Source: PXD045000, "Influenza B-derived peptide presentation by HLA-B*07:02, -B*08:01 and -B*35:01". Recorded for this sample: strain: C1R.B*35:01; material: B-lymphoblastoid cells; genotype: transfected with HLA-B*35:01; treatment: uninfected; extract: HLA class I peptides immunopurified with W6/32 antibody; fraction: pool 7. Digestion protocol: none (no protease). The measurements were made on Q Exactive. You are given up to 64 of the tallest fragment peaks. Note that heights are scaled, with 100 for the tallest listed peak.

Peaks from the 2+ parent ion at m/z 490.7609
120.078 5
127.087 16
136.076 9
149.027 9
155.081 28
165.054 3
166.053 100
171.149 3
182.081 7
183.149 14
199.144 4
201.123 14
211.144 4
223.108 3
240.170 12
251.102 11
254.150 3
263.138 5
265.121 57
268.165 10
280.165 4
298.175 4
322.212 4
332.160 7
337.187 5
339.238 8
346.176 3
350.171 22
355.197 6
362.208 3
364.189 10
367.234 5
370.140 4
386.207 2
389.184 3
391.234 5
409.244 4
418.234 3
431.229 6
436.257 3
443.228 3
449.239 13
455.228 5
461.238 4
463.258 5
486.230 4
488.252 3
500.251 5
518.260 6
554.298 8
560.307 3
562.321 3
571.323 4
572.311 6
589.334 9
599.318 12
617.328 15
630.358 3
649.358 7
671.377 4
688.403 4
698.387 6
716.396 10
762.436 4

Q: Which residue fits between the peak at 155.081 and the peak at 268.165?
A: The spacing comes out at 113.084. That corresponds to leucine or isoleucine (L/I), residue mass 113.084.

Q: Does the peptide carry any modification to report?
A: Yes, the peptide has oxidation on M9.

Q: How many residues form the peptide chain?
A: Residues: 9.

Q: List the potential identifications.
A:
* GPISYVVVM[Oxidation]: 99%

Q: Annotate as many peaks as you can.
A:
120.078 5 ?
127.087 16 a2
136.076 9 imm(Y)
149.027 9 ?
155.081 28 b2
165.054 3 ?
166.053 100 y1
171.149 3 int VV-CO
182.081 7 ?
183.149 14 int PI-CO
199.144 4 int VV
201.123 14 y2-CH4SO
211.144 4 int PI
223.108 3 int SY-CO
240.170 12 a3
251.102 11 int SY
254.150 3 ?
263.138 5 int YV
265.121 57 y2
268.165 10 b3
280.165 4 int PIS-H2O
298.175 4 int PIS
322.212 4 ?
332.160 7 int SYV-H2O
337.187 5 b4-H2O
339.238 8 ?
346.176 3 y3-H2O
350.171 22 int SYV
355.197 6 b4
362.208 3 int YVV
364.189 10 y3
367.234 5 ?
370.140 4 ?
386.207 2 ?
389.184 3 ?
391.234 5 ?
409.244 4 ?
418.234 3 ?
431.229 6 ?
436.257 3 ?
443.228 3 ?
449.239 13 int SYVV
455.228 5 ?
461.238 4 int PISY
463.258 5 y4
486.230 4 ?
488.252 3 ?
500.251 5 b5-H2O
518.260 6 b5
554.298 8 ?
560.307 3 int PISYV
562.321 3 y5-CH4SO
571.323 4 ?
572.311 6 ?
589.334 9 a6
599.318 12 b6-H2O
617.328 15 b6
630.358 3 ?
649.358 7 y6-CH4SO
671.377 4 ?
688.403 4 a7
698.387 6 b7-H2O
716.396 10 b7
762.436 4 y7-CH4SO

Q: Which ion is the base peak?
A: m/z 166.053 = y1; the last residue (M), charge 1+.

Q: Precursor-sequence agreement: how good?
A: The calculated value is m/z 490.7597, and the resulting error is +2.4 ppm.